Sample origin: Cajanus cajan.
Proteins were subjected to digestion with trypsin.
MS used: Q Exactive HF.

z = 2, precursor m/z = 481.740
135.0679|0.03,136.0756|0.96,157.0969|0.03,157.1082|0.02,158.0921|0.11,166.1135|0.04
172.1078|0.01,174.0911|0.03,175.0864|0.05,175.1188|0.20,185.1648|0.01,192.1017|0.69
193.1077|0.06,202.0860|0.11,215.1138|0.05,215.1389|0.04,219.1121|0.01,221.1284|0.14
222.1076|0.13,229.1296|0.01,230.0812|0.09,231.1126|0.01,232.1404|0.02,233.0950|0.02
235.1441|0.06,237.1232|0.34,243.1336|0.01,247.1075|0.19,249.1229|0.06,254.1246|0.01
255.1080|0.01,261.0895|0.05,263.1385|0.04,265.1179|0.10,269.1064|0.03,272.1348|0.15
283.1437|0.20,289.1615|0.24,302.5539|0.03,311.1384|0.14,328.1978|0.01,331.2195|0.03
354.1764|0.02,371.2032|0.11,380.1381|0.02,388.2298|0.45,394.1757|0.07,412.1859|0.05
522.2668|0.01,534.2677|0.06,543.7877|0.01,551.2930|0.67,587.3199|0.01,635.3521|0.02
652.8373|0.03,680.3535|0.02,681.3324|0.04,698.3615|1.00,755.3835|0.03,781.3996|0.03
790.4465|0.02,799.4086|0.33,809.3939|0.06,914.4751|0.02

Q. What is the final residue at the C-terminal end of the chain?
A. R, arginine.

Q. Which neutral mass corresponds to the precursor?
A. The expression (m/z − 1.00728) × 2 evaluates to 961.465 Da.

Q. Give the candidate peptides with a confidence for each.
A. YTFYVGGR - secure, 99%

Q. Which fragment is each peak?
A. y1+ at 175.1188 | y2+ at 232.1404 | y3+ at 289.1615 | y4+ at 388.2298 | y5+ at 551.2930 | y6+ at 698.3615 | y7+ at 799.4086 | b2+ at 265.1179 | b3+ at 412.1859 | y1-H2O+ at 157.1082 | y1-NH3+ at 158.0921 | y2-NH3+ at 215.1138 | y3-NH3+ at 272.1348 | y4-NH3+ at 371.2032 | y5-NH3+ at 534.2677 | y6-NH3+ at 681.3324 | y7-H2O+ at 781.3996 | b2-H2O+ at 247.1075 | b3-H2O+ at 394.1757 | a2+ at 237.1232 | int(VG) at 157.0969 | int(TF-CO) at 221.1284 | int(TF-H2O) at 231.1126 | int(YV-CO) at 235.1441 | int(TF) at 249.1229 | int(YV) at 263.1385 | int(FY-CO) at 283.1437 | int(FY) at 311.1384 | Imm-Y at 136.0756

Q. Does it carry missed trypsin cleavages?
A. Missed sites: 0.